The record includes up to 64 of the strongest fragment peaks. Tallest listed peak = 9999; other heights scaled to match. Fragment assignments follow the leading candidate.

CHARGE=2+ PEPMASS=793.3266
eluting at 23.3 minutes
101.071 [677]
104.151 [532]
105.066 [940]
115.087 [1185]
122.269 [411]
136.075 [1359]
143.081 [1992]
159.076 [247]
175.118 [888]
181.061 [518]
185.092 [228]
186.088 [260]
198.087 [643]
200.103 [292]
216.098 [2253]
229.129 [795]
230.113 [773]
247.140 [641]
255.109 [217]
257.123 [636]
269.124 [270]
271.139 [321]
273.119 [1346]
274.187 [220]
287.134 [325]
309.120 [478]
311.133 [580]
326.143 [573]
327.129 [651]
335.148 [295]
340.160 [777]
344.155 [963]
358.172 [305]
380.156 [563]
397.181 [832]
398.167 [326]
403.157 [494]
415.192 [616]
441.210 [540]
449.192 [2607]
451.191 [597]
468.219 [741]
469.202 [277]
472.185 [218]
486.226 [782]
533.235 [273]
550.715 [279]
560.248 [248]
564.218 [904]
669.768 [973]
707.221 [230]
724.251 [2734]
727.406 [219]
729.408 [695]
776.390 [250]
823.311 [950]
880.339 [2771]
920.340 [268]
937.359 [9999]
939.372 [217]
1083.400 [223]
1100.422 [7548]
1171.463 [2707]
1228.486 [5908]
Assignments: Imm-Q = 101.071; a2 = 115.087; Imm-Y = 136.075; b2 = 143.081; int AS = 159.076; y1 = 175.118; int QG = 186.088; int SQ-H2O = 198.087; int SQ = 216.098; b3 = 230.113; int SQG-H2O = 255.109; int QGA = 257.123; int ASQ-H2O = 269.124; int SQG = 273.119; int ASQ = 287.134; y2 = 335.148; b4-H2O = 340.160; int ASQG = 344.155; b4 = 358.172; b5-H2O = 397.181; b5-NH3 = 398.167; b5 = 415.192; y3 = 449.192; b6-H2O = 468.219; b6-NH3 = 469.202; b6 = 486.226; y9++ = 550.715; y4 = 564.218; y12-H2O++ = 669.768; y5-NH3 = 707.221; y5 = 724.251; y6 = 823.311; y7 = 880.339; y8-NH3 = 920.340; y8 = 937.359; y9-NH3 = 1083.400; y9 = 1100.422; y10 = 1171.463; y11 = 1228.486
Top hit: AASQGAYGGVC(+57.02)DNC(+57.02)R
Est. probability: 0.99
Close rivals: none
PTMs: carbamidomethylation on C11 and carbamidomethylation on C14
Monoisotopic mass: 1584.6409 Da
Error: -1.4 ppm
From protein: Laminin subunit beta-3 (LAMB3, Q13751)
Location: 333-347
Termini: one end was not made by the enzyme

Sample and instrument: Material from Homo sapiens was analysed. Conditions of this sample: material: tumor tissue; clinical group: adamantinomatous craniopharyngioma. Proteolysis: trypsin. How were the spectra acquired? On Q Exactive Plus, using HCD.